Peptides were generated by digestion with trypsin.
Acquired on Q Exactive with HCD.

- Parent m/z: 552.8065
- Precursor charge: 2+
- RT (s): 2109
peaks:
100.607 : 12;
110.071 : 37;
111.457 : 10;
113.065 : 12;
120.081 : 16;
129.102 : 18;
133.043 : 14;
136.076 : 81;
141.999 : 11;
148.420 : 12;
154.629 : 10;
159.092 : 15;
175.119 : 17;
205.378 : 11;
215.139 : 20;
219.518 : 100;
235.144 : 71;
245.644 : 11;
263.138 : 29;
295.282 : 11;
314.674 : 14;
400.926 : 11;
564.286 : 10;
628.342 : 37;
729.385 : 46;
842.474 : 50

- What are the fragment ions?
  136.076 (Y immonium) | 175.119 (y1) | 215.139 (IT internal) | 235.144 (a2) | 263.138 (b2) | 314.674 (y5++) | 628.342 (y5) | 729.385 (y6) | 842.474 (y7)

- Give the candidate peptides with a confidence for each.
  YVITPEQVR
Probability correct: 99%